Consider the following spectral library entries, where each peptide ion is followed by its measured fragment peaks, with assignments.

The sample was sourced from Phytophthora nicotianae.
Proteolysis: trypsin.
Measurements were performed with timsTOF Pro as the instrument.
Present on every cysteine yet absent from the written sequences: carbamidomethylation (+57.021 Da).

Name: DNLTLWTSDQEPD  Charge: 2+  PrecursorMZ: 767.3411
231.100|45 (y2)
343.158|20 (b3)
373.136|16 (internal DQE)
426.208|29 (b4-H2O)
432.182|25
444.208|24 (b4)
485.268|13
494.262|20
539.281|72 (b5-H2O)
557.309|38
561.217|84
598.370|18
612.280|14
623.230|17
639.310|23
681.378|18
719.309|12
725.390|17
726.352|31 (b6-NH3)
743.379|53 (b6)
747.297|89
759.418|28
777.475|15
791.309|72 (y7)
799.406|15
826.405|44 (b7-H2O)
844.429|45 (b7)
847.427|14
860.379|22
932.429|18
937.410|16
952.506|13
962.407|34
977.383|70 (y8)
1046.508|13
1090.477|24 (y9)
1129.398|20
1141.492|25
1162.640|100
1303.591|78 (b11)
P(correct): 99%